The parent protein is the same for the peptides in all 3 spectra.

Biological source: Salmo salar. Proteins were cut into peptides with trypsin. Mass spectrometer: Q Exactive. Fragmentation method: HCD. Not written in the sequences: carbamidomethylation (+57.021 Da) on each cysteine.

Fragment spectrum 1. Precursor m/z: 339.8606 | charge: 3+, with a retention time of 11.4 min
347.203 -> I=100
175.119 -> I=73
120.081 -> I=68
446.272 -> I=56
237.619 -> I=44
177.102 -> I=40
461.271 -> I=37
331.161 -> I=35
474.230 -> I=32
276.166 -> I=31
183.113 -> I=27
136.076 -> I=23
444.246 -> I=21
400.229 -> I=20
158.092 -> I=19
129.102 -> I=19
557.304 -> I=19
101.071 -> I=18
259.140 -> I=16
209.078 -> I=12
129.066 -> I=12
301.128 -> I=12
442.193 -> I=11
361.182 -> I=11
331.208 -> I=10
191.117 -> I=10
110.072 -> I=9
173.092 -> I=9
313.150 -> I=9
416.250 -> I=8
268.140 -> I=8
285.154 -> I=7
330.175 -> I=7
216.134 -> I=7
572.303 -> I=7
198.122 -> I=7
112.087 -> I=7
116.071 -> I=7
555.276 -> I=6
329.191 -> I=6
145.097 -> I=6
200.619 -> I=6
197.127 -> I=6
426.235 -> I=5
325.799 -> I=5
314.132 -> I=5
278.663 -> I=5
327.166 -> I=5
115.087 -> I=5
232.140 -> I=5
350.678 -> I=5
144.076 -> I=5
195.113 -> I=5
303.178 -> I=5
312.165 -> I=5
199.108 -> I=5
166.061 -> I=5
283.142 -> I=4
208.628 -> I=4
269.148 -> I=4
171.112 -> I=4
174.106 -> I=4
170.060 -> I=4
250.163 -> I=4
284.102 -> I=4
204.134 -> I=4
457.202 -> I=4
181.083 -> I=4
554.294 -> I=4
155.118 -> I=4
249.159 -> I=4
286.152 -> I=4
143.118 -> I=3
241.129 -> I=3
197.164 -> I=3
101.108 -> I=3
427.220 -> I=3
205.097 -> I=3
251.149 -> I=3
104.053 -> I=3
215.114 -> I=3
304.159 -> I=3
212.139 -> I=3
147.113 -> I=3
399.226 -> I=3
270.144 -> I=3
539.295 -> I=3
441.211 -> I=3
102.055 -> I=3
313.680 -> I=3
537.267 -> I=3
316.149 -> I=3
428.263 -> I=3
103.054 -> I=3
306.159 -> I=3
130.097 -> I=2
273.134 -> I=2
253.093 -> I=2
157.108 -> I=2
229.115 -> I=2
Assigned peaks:
175.119: y1
276.166: y2
347.203: y3
174.106: y3++
446.272: y4
216.134: b2
331.161: b3
444.246: b4
572.303: b5
157.108: y1-H2O
158.092: y1-NH3
259.140: y2-NH3
329.191: y3-H2O
330.175: y3-NH3
428.263: y4-H2O
557.304: y5-NH3
278.663: y5-H2O++
198.122: b2-H2O
199.108: b2-NH3
313.150: b3-H2O
314.132: b3-NH3
426.235: b4-H2O
427.220: b4-NH3
554.294: b5-H2O
555.276: b5-NH3
101.108: a1
416.250: a4
143.118: internal VA-CO
145.097: internal AT-CO
171.112: internal VA
173.092: internal AT
316.149: internal SDL
101.071: Q immonium
112.087: R-NH3 immonium
Peptide matches:
1. KSDLQVATR - 99%

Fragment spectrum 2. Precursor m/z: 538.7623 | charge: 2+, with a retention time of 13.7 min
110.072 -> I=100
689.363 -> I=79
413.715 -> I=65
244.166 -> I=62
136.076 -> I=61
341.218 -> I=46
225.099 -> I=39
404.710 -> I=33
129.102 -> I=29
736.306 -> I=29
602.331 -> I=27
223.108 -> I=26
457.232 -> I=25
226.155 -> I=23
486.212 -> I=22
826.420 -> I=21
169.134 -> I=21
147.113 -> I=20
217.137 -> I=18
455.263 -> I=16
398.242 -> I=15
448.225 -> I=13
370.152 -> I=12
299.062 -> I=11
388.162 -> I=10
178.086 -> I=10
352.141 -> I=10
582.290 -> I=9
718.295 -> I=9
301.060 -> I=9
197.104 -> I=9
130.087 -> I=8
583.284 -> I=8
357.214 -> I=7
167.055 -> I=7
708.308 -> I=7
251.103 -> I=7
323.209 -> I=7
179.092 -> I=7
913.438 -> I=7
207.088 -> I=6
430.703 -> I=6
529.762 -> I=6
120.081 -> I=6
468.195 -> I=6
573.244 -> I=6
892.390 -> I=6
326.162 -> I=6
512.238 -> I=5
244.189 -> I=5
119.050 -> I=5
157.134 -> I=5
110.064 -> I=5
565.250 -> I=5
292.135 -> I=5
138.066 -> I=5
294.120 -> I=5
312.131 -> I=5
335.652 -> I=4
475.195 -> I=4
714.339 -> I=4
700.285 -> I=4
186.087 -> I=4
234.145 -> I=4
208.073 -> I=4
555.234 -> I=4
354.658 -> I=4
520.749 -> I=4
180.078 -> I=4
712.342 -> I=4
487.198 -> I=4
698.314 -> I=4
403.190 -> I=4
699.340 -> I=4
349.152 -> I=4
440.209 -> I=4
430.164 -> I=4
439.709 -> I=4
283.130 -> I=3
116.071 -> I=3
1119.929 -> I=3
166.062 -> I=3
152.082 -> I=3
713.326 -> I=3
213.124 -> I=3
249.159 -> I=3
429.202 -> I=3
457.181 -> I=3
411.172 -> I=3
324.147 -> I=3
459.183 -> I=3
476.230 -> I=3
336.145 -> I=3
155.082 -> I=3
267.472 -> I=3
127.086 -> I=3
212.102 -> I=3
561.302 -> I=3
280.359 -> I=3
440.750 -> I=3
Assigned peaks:
147.113: y1
244.166: y2
341.218: y3
398.242: y4
455.263: y5
602.331: y6
689.363: y7
826.420: y8
413.715: y8++
457.232: y9++
251.103: b2
388.162: b3
475.195: b4
736.306: b7
129.102: y1-H2O
130.087: y1-NH3
226.155: y2-H2O
323.209: y3-H2O
404.710: y8-H2O++
448.225: y9-H2O++
370.152: b3-H2O
457.181: b4-H2O
718.295: b7-H2O
223.108: a2
708.308: a7
529.762: prec-H2O++
127.086: internal GP-CO
155.082: internal GP
197.104: internal SH-CO
207.088: internal SH-H2O
212.102: internal GGP
225.099: internal SH
294.120: internal SHS-H2O
312.131: internal SHS
349.152: internal SFGG
110.072: H immonium
120.081: F immonium
136.076: Y immonium
Peptide matches:
1. YSHSFGGPPK - 99%

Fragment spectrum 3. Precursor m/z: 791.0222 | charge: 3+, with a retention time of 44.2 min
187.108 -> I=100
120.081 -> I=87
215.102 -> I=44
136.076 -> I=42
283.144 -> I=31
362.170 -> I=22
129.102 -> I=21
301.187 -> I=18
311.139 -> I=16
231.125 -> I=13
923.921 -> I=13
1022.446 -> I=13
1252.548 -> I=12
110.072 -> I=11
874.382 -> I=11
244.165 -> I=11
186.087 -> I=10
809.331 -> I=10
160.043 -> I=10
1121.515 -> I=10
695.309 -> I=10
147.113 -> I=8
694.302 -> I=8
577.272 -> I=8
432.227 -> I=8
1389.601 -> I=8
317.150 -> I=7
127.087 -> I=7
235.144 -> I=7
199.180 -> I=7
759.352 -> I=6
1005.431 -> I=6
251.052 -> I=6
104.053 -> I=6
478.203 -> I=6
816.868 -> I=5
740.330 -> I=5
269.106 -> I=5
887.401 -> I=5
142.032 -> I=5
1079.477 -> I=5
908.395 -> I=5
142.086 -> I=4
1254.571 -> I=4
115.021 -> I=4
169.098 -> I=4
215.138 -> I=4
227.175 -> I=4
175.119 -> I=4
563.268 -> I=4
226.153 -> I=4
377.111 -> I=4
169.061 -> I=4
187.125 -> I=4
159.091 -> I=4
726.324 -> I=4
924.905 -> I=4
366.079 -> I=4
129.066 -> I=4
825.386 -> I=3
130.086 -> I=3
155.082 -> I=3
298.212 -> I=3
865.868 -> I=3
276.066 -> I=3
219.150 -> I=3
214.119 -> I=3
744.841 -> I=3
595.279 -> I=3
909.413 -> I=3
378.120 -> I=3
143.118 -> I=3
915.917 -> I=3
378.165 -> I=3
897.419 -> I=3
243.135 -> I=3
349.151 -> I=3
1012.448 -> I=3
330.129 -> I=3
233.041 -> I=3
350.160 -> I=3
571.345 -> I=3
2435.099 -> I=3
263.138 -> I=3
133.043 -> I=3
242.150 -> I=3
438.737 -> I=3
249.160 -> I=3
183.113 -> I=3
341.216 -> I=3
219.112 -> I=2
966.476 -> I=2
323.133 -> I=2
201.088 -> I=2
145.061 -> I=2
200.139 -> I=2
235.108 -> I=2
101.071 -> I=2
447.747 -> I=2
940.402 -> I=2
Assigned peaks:
147.113: y1
244.165: y2
301.187: y3
432.227: y4
563.268: y5
694.302: y6
809.331: y7
908.395: y8
1022.446: y9
1121.515: y10
1252.548: y11
1389.601: y12
695.309: y12++
759.352: y13++
816.868: y14++
874.382: y15++
923.921: y16++
215.102: b2
362.170: b3
129.102: y1-H2O
130.086: y1-NH3
226.153: y2-H2O
865.868: y15-NH3++
187.108: a2
127.087: internal GP-CO
155.082: internal GP
214.119: internal VN
235.144: internal YV-CO
263.138: internal YV
269.106: internal HM
283.144: internal FY-CO
311.139: internal FY
330.129: internal VDD
378.165: internal YVD
104.053: M immonium
110.072: H immonium
120.081: F immonium
136.076: Y immonium
Peptide matches:
1. DVFYVDDKHMVNVDMMMGPK - 99%

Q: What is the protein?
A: Alpha-2-antiplasmin isoform X1 (LOC106612935, A0A1S3T0F6).

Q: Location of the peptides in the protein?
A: KSDLQVATR (214-222), DVFYVDDKHMVNVDMMMGPK (305-324), YSHSFGGPPK (527-536).

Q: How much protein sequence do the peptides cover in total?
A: 39 of its 536 residues (7%).